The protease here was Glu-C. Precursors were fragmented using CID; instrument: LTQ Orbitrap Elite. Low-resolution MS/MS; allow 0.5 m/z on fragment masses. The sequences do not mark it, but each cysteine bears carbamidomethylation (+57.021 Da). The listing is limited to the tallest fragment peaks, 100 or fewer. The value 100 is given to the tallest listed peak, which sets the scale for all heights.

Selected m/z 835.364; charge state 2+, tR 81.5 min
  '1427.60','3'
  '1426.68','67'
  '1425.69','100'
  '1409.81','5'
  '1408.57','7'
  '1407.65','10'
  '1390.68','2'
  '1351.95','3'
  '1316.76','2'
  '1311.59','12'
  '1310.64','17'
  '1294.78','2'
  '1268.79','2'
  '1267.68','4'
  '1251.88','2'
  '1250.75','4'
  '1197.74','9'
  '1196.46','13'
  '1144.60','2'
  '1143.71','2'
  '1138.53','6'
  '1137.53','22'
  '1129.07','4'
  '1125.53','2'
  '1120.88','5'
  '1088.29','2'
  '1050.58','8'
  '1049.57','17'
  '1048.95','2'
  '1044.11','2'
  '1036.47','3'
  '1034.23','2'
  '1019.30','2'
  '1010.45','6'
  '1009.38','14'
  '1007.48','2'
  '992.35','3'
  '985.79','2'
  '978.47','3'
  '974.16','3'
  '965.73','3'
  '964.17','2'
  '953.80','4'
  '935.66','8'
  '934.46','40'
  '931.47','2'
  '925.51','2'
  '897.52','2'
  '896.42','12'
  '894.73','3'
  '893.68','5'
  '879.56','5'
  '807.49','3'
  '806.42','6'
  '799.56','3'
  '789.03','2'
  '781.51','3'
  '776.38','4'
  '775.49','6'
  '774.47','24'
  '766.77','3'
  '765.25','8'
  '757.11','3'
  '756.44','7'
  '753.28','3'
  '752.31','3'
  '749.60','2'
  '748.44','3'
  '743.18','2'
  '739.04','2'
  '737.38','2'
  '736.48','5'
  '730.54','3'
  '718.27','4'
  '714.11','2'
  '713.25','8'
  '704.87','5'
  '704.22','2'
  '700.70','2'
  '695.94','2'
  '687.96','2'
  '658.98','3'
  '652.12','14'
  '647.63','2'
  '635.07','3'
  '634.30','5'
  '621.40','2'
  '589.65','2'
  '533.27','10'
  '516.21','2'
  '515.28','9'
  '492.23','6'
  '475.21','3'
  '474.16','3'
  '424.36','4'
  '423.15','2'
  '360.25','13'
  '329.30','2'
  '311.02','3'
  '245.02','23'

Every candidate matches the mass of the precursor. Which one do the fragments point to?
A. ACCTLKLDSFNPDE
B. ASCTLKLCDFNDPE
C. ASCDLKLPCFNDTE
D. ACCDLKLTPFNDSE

Result: B, ASCTLKLCDFNDPE.

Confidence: near certain, 99%
Explained peaks: 245.02 (y2+ +PE) | 360.25 (y3+ +D) | 474.16 (y4+ +N) | 621.40 (y5+ +F) | 896.42 (y7+ +CD) | 1009.38 (y8+ +L) | 1137.53 (y9+ +K) | 533.27 (b5+) | 774.47 (b7+ +KL) | 934.46 (b8+ +C) | 1049.57 (b9+ +D) | 1196.46 (b10+ +F) | 1310.64 (b11+ +N) | 1425.69 (b12+ +D) | 713.25 (b12++) | 718.27 (y6-H2O+) | 515.28 (b5-H2O+) | 1407.65 (b12-H2O+) | 516.21 (b5-H2O+ 13C) | 775.49 (b7+ 13C) | 897.52 (y7+ 13C) | 935.66 (b8+ 13C) | 1010.45 (y8+ 13C) | 1050.58 (b9+ 13C) | 1138.53 (y9+ 13C) | 1311.59 (b11+ 13C) | 1426.68 (b12+ 13C)